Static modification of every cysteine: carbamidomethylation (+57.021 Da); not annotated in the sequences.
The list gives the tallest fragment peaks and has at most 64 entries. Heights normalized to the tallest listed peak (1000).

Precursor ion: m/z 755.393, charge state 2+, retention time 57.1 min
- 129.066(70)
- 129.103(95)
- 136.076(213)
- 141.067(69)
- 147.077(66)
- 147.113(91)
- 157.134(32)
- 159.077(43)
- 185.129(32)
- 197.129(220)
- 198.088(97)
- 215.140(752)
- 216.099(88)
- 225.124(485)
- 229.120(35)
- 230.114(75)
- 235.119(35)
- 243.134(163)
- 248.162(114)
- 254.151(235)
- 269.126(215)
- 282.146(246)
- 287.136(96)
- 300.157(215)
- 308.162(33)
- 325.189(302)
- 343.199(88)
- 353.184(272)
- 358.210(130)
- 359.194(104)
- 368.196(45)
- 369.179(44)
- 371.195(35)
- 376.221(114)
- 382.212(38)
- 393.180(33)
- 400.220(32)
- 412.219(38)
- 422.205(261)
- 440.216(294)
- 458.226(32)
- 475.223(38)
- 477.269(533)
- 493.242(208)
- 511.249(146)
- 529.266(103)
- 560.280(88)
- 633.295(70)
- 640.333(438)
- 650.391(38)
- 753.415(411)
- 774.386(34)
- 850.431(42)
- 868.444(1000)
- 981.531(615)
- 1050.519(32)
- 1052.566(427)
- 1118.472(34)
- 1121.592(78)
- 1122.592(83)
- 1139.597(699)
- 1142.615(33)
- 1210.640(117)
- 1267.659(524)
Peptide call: ELGASAIDLYTQTK
Conf.: very high, 99%
Modifications: none
Molecular formula: C66H108N16O24
Cleavages seen: 12 of 13
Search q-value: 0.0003
Measured neutral mass: 1508.771 Da
Stretches of unproven order: E1-L2
Marked peaks: 129.07 GA internal, 129.10 y1-H2O, 136.08 imm(Y), 141.07 AS-H2O internal, 147.11 y1, 157.13 AI-CO internal, 159.08 AS internal, 185.13 AI internal, 198.09 GAS-H2O internal, 215.14 a2, 216.10 GAS internal, 225.12 b2-H2O, 229.12 ID internal, 230.11 TQ internal, 243.13 b2, 248.16 y2, 282.15 b3-H2O, 287.14 GASA internal, 300.16 b3, 343.20 a4, 353.18 b4-H2O, 358.21 y3-H2O, 359.19 y3-NH3, 371.20 b4, 376.22 y3, 393.18 YTQ internal, 440.22 b5-H2O, 458.23 b5, 477.27 y4, 511.25 b6-H2O, 529.27 b6, 640.33 y5, 753.42 y6, 850.43 y7-H2O, 868.44 y7, 981.53 y8, 1052.57 y9, 1121.59 y10-H2O, 1122.59 y10-H2O isotope, 1139.60 y10, 1210.64 y11, 1267.66 y12

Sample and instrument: Proteolysis: trypsin. The peptide ions were fragmented by HCD; the mass spectrometer was Q Exactive.